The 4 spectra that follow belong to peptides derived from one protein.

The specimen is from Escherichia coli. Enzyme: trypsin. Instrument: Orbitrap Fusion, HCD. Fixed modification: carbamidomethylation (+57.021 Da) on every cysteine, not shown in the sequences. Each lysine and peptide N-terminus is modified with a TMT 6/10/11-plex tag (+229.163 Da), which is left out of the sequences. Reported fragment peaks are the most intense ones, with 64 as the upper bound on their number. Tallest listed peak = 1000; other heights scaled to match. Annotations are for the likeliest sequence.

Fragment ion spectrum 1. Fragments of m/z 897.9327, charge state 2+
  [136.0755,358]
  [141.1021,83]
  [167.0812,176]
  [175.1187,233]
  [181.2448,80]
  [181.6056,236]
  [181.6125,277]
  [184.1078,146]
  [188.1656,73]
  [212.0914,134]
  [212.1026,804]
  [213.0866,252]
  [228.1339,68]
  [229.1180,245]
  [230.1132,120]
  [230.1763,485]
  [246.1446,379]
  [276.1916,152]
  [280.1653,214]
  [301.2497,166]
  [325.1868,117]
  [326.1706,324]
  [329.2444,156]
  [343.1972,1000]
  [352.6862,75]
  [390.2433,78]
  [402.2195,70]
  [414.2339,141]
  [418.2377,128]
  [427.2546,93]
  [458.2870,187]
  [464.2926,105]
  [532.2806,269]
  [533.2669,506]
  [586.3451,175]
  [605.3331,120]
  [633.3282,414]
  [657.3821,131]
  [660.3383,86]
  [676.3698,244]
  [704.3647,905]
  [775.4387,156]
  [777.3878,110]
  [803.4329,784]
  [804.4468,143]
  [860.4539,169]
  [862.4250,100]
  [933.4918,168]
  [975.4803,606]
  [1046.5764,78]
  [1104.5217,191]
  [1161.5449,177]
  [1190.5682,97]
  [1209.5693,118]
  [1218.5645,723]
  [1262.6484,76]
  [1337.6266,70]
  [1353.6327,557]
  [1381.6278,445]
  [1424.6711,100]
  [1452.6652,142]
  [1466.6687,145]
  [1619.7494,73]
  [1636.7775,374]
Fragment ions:
ion	m/z
y2 +NL	246.1446
y3 +P	343.1972
y4 +A	414.2339
b2 +GM	418.2377
b3 +N	532.2806
b4 +T	633.3282
b5 +A	704.3647
b6 +V	803.4329
b7 +G	860.4539
b8 +D	975.4803
b9 +E	1104.5217
b10 +G	1161.5449
b11 +G	1218.5645
b12 +Y	1381.6278
b13 +A	1452.6652
y2-H2O	228.1339
y2-NH3	229.1180
y3-H2O	325.1868
y3-NH3	326.1706
a2	390.2433
a4	605.3331
a5	676.3698
a6	775.4387
a11	1190.5682
a12	1353.6327
a13	1424.6711
internal PN-CO	184.1078
internal PN	212.1026
imm(Y)	136.0755
Candidate: GMNTAVGDEGGYAPNL
Confidence in the match: almost certain

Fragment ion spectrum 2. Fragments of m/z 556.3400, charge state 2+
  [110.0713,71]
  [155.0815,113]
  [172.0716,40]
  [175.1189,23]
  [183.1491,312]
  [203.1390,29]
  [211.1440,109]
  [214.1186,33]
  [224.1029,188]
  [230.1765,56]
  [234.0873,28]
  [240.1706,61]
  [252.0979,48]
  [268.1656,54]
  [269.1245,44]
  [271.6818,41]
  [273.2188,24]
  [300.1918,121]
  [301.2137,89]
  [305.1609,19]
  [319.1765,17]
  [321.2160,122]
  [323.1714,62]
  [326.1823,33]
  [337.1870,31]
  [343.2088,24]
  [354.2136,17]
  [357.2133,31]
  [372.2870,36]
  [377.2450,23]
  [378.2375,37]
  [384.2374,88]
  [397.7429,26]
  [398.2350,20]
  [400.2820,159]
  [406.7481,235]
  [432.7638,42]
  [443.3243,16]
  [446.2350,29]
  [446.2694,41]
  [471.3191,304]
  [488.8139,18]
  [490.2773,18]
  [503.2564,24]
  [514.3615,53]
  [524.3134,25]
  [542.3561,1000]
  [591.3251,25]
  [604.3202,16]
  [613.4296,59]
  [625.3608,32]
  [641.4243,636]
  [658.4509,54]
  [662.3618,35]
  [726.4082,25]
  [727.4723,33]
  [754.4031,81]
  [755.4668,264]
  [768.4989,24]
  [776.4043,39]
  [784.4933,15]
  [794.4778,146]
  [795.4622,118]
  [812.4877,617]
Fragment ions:
ion	m/z
y2 +IA	203.1390
y3 +P	300.1918
y4 +G	357.2133
b1 +A	301.2137
b2 +V	400.2820
b3 +A	471.3191
b4 +A	542.3561
b5 +V	641.4243
b6 +N	755.4668
b7 +G	812.4877
b7-H2O	794.4778
b7-NH3	795.4622
a1	273.2188
a2	372.2870
a3	443.3243
a4	514.3615
a5	613.4296
a6	727.4723
a7	784.4933
internal GP	155.0815
internal NG	172.0716
internal PI-CO	183.1491
internal PI	211.1440
internal VN	214.1186
internal GPI	268.1656
internal NGP	269.1245
Candidate: AVAAVNGPIA
Confidence in the match: almost certain

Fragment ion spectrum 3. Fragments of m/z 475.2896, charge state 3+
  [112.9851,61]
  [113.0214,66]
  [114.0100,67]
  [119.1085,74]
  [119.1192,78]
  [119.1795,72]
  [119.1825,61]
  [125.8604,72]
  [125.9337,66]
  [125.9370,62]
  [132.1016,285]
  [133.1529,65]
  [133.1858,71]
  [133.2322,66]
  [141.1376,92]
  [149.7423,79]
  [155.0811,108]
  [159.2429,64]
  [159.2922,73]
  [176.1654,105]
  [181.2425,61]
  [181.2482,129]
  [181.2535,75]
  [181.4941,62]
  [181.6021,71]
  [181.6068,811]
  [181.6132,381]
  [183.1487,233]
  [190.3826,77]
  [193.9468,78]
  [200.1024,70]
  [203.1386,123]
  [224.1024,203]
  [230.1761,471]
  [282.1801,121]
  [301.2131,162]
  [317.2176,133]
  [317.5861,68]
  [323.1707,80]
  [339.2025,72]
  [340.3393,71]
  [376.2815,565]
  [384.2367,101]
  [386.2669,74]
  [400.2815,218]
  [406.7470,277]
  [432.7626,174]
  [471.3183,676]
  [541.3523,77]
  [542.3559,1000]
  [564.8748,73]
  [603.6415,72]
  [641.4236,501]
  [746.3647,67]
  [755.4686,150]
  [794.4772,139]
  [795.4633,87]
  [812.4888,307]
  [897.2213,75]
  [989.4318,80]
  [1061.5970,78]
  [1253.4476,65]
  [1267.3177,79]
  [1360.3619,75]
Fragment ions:
ion	m/z
y1 +L	132.1016
y2 +A	203.1386
b1 +A	301.2131
b2 +V	400.2815
b3 +A	471.3183
b4 +A	542.3559
b5 +V	641.4236
b6 +N	755.4686
b7 +G	812.4888
b7-H2O	794.4772
b7-NH3	795.4633
Candidate: AVAAVNGPIAQAL
Confidence in the match: almost certain

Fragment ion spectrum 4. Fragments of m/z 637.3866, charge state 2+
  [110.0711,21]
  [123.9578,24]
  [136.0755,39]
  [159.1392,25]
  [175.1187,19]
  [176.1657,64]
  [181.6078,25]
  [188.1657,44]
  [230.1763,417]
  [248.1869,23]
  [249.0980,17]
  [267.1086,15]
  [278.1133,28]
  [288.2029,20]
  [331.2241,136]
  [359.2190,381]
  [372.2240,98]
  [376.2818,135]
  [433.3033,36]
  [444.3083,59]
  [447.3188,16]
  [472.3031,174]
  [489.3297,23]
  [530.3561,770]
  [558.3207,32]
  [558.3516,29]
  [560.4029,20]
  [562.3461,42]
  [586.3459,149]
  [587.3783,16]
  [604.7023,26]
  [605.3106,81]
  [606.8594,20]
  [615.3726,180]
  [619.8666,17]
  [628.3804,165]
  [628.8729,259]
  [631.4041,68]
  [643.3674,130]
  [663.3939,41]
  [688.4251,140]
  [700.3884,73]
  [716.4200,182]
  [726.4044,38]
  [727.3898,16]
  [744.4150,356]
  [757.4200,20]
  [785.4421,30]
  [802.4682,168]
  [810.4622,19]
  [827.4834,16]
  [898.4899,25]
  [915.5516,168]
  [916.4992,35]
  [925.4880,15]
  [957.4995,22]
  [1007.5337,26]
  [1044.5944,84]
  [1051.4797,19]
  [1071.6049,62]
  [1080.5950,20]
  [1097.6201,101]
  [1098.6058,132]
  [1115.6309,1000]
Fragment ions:
ion	m/z
y1 +K	376.2818
y2 +G	433.3033
y3 +P	530.3561
y4 +T	631.4041
y5 +G	688.4251
y6 +N	802.4682
y7 +L	915.5516
b1 +E	359.2190
b2 +L	472.3031
b3 +N	586.3459
b4 +G	643.3674
b5 +T	744.4150
b7 +PG	898.4899
y6-NH3	785.4421
b5-H2O	726.4044
b5-NH3	727.3898
a1	331.2241
a2	444.3083
a3	558.3516
a4	615.3726
a5	716.4200
precursor-H2O++	628.3804
precursor-NH3++	628.8729
Candidate: ELNGTPGK
Confidence in the match: almost certain

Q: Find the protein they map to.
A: Enolase (eno, P0A6Q1).

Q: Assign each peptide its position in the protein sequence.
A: AVAAVNGPIA (67-76), AVAAVNGPIAQAL (67-79), ELNGTPGK (136-143), GMNTAVGDEGGYAPNL (201-216).

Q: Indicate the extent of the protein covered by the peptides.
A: The covered part amounts to 37 of 432 residues (9%).